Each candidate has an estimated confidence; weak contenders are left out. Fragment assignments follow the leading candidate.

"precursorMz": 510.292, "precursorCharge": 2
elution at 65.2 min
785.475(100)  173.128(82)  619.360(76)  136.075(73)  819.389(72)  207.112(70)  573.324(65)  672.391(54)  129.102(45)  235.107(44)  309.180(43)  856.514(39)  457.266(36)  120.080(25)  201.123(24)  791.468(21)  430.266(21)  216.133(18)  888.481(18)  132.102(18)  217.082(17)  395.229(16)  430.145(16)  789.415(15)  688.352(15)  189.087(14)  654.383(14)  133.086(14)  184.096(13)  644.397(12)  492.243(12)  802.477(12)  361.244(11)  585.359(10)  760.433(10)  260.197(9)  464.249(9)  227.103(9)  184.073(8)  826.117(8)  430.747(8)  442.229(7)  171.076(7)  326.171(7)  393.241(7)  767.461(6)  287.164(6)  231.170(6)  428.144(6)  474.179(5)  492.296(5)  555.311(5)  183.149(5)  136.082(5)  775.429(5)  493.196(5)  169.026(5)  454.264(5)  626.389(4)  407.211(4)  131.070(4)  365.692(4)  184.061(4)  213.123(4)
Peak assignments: 132.10: y1, 136.08: Y immonium, 207.11: a2, 231.17: y2, 235.11: b2, 326.17: PEV internal, 393.24: y7++, 442.23: SKPE internal, 454.26: KPEV internal, 457.27: y4, 585.36: y5, 654.38: y6-H2O, 672.39: y6, 767.46: y7-H2O, 785.48: y7, 789.42: b7, 856.51: y8, 888.48: b8
Rank 1: YAISKPEVL (confidence 0.99)
Mods: none; Share of listed intensity explained: 40%; Bond coverage: 7 of 8; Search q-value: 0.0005; From protein: Zinc finger protein 746 (ZNF746, Q6NUN9); Observed mass: 1018.569 Da

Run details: The analysed material came from Homo sapiens. Sample conditions: strain: CAMA-1; material: cell line; health: breast adenocarcinoma (HR+); treatment: abemaciclib. The peptides were analyzed without enzymatic digestion. The spectra were recorded on LTQ FT.